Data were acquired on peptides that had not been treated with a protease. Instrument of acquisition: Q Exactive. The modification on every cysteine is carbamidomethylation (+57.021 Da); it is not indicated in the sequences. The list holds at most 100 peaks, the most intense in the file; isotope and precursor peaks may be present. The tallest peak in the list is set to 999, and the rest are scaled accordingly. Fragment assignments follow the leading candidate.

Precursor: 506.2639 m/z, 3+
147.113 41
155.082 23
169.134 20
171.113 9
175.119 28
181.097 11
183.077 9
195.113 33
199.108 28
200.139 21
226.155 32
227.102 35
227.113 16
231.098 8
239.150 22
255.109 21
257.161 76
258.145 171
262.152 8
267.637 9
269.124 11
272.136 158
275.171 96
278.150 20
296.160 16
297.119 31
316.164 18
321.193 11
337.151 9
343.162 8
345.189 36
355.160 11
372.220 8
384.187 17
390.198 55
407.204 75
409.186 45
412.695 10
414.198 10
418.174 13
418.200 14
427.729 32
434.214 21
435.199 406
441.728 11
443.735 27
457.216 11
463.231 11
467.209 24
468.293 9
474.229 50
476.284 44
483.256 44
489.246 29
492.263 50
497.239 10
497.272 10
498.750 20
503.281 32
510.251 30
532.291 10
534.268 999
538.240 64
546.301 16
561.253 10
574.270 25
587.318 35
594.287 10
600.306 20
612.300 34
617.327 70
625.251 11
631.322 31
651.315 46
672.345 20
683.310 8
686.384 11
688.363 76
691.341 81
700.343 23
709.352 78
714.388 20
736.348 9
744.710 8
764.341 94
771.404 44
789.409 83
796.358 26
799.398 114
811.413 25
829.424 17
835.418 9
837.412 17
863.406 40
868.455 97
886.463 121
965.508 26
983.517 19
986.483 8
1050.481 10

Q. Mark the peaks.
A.
  147.113 y1 +K
  275.171 y2 +Q
  390.198 y3 +D
  503.281 y4 +L
  617.327 y5 +N
  688.363 y6 +A
  789.409 y7 +T
  886.463 y8 +P
  443.735 y8^2+
  983.517 y9 +P
  492.263 y9^2+
  272.136 b2 +RD
  435.199 b3 +Y
  534.268 b4 +V
  267.637 b4^2+
  631.322 b5 +P
  316.164 b5^2+
  829.424 b7 +PT
  257.161 y2-H2O
  258.145 y2-NH3
  771.404 y7-H2O
  868.455 y8-H2O
  965.508 y9-H2O
  483.256 y9-H2O^2+
  255.109 b2-NH3
  418.174 b3-NH3
  811.413 b7-H2O
  441.728 b8-H2O^2+
  498.750 b9-H2O^2+
  407.204 a3
  171.113 internal PT-CO
  181.097 internal PT-H2O
  195.113 internal PP
  199.108 internal PT
  278.150 internal PPT-H2O
  296.160 internal PPT
  343.162 internal NLD
  384.187 internal PTAN
  414.198 internal ANLD
  497.272 internal PTANL
  612.300 internal PTANLD

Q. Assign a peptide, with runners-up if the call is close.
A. RDYVPPTANLDQK
Confidence: 99%
Alternative assignments: nothing close

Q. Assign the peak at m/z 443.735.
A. The peak at m/z 443.735 is the ion y8^2+, which here means the last 8 residues (PTANLDQK), charge 2+.

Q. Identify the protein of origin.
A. Staphylococcal nuclease domain-containing protein 1 (Snd1, Q78PY7, Mus musculus), residues 327 to 339.